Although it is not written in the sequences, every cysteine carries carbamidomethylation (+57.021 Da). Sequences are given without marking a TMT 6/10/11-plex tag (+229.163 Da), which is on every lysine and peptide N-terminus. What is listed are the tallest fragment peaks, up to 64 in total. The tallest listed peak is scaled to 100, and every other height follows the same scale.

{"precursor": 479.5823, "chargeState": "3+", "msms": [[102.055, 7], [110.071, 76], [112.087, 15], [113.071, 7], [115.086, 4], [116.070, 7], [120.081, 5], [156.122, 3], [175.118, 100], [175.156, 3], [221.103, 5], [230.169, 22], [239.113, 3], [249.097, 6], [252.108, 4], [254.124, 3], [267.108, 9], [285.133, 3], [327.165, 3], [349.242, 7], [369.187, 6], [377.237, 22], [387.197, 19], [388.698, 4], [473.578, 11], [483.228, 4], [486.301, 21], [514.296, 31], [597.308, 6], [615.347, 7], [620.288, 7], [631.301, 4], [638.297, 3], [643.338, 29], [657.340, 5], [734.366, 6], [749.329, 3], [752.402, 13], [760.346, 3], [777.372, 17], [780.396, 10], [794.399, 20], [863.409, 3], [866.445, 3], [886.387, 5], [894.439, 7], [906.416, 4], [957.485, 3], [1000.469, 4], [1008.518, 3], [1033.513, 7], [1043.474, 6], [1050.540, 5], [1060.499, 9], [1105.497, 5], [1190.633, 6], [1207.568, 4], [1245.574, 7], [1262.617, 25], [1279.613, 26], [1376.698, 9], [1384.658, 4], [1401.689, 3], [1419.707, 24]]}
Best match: FHEHNRPDR
Assignment confidence: very strong
PTMs: only the fixed ones; Formula: C59[13C]4H94N21[15N]O17; Theoretical neutral mass: 1435.7272 Da; Precursor error: -1.5 ppm; Explained intensity: 75%; Cleavages seen: 7 of 8; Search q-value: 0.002; Measured neutral mass: 1435.725 Da; Termini: one end was not made by the enzyme; Order taken from the database: P7-D8
What each peak is:
- 102.055: E immonium
- 110.071: H immonium
- 112.087: R-NH3 immonium
- 120.081: F immonium
- 175.118: y1
- 230.169: whole tag
- 239.113: int(HE-CO)
- 249.097: int(HE-H2O)
- 252.108: int(HN)
- 267.108: int(HE)
- 349.242: a1
- 369.187: y3-H2O
- 377.237: b1
- 387.197: y3
- 388.698: y6-H2O 2+
- 473.578: precursor-H2O 3+
- 483.228: int(NRPD)
- 486.301: a2
- 514.296: b2
- 615.347: a3
- 643.338: b3
- 657.340: y5
- 752.402: a4
- 777.372: y6-NH3
- 780.396: b4
- 794.399: y6
- 866.445: a5
- 894.439: b5
- 906.416: y7-NH3
- 1033.513: b6-NH3
- 1043.474: y8-NH3
- 1050.540: b6
- 1060.499: y8
- 1262.617: b8

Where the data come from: Species of origin: Nematostella vectensis. Conditions of this sample: material: decellularized mesoglea (extracellular matrix). Digestion protease: trypsin. Acquisition was done on Q Exactive.